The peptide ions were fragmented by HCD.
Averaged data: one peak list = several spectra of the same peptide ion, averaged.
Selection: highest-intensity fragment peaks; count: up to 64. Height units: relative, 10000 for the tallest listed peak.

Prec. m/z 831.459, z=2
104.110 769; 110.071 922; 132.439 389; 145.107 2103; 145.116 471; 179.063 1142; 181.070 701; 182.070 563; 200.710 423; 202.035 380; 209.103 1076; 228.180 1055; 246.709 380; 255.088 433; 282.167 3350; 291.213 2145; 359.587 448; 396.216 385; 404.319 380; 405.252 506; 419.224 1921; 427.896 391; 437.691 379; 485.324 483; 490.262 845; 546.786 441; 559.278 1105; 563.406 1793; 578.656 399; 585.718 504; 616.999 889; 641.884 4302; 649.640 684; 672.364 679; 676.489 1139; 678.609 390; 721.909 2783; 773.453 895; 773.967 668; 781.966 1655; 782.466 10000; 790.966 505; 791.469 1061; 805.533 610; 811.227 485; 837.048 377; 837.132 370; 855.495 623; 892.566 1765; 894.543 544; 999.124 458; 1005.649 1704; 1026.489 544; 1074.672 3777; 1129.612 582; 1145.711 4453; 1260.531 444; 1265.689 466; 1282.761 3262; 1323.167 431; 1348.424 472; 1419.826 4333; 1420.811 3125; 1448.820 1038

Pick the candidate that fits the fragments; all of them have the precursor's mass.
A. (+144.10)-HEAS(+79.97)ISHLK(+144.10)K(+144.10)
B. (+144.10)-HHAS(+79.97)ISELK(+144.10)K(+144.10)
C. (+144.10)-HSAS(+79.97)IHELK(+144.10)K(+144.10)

B
b and y ions with a match: 4 for A, 9 for B and 5 for C.

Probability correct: 99%
Peak assignments:
y1 291.213
y2 563.406
y3 676.489
y4 805.533
y5 892.566
y6 1005.649
b1 282.167
b2 419.224
b3 490.262
y7-H3PO4 1074.672
y8-H3PO4 1145.711
y9-H3PO4 1282.761
y9-H3PO4^2+ 641.884
b4-H3PO4 559.278
b5-H3PO4 672.364
precursor-H3PO4^2+ 782.466
internal HA 209.103
immonium H 110.071
intact tag 145.107